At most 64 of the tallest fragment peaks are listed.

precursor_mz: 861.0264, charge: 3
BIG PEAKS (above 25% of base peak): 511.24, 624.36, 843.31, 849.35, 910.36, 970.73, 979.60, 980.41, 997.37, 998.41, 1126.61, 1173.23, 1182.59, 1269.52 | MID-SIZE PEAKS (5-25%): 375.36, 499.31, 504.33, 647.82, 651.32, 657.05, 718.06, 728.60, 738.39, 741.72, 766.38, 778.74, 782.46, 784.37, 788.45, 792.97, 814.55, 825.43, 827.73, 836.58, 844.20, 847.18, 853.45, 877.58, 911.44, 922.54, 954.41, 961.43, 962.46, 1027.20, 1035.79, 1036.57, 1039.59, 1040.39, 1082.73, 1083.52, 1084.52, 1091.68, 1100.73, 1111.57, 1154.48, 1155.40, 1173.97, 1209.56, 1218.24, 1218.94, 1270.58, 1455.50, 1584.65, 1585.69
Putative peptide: AFYEINSEEADWESGSDFEGGNK, 99%
PTMs: none
Error: +0.3 ppm
Intensity explained: 55%
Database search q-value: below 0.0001
Observed mass: 2580.057 Da
What each peak is: 375.36 y4, 499.31 y10^2+, 504.33 y5, 511.24 b4, 624.36 b5, 651.32 y6, 657.05 y12^2+, 728.60 b12^2+, 738.39 b6, 766.38 y7, 792.97 b13^2+, 814.55 y15^2+, 825.43 b7, 836.58 b14^2+, 853.45 y8, 910.36 y9, 911.44 y9 iso1, 922.54 y17^2+, 954.41 b8, 979.60 y18^2+, 997.37 y10, 998.41 y10 iso1, 1039.59 b18^2+, 1100.73 y20^2+, 1126.61 y11 or a10, 1154.48 b10, 1155.40 b10 iso1, 1218.24 b22^2+, 1269.52 b11, 1270.58 b11 iso1, 1455.50 b12, 1584.65 b13, 1585.69 b13 iso1

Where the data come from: Species in the dataset: Bathymodiolus thermophilus and Bathymodiolus azoricus. Experimental condition: material: gill tissue. Digestion: trypsin. Fragment m/z values are accurate only to about 0.5.